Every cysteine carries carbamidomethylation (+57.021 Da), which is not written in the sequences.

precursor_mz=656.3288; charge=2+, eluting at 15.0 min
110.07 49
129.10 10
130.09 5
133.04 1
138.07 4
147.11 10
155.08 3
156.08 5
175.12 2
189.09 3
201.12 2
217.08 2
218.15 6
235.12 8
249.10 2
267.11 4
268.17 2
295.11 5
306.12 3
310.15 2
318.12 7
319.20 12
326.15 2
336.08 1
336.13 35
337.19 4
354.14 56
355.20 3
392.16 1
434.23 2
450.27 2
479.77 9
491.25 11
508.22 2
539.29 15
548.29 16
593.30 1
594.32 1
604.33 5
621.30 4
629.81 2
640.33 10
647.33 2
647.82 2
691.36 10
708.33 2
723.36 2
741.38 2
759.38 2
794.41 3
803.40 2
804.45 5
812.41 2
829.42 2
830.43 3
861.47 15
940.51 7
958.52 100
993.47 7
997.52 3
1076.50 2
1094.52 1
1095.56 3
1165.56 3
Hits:
  SEHPGLSIGDTAK	secure, 99%
Cleavages seen: 11 of 12
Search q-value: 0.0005
From protein: High mobility group protein B2 (HMGB2, P26583)
Position in protein: 115-127
Organism: Homo sapiens
Measured neutral mass: 1310.643 Da
Residues whose order the peaks leave open: S1-E2
Marked peaks: 110.07 [immonium H], 129.10 [y1-H2O], 130.09 [y1-NH3], 147.11 [y1], 155.08 [int. PG], 189.09 [a2], 201.12 [y2-NH3], 217.08 [b2], 218.15 [y2], 235.12 [int. HP], 249.10 [int. EH-H2O], 267.11 [int. EH], 268.17 [int. PGL], 319.20 [y3], 326.15 [a3], 336.13 [b3-H2O], 354.14 [b3], 355.20 [int. PGLS], 434.23 [y4], 479.77 [y10++], 491.25 [y5], 508.22 [b5], 539.29 [y11-H2O++], 548.29 [y11++], 593.30 [a6], 604.33 [y6], 621.30 [b6], 647.33 [prec-H2O++], 647.82 [prec-NH3++], 691.36 [y7], 708.33 [b7], 803.40 [b8-H2O], 804.45 [y8], 861.47 [y9], 940.51 [y10-H2O], 958.52 [y10], 993.47 [b10], 1076.50 [b11-H2O], 1094.52 [b11], 1165.56 [b12]

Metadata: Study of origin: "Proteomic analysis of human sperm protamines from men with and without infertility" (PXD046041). Species of origin: Homo sapiens. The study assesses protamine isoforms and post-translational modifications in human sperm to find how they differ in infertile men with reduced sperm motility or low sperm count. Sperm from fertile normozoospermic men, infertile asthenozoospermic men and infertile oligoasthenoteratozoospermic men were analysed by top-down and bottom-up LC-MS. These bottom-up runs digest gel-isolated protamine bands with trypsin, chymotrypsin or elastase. Recorded for this sample: material: sperm; extract: acid-extracted protamines, gel bands of protamine 1 and 2. Digestion enzyme: trypsin. MS instrument: Orbitrap Fusion Lumos.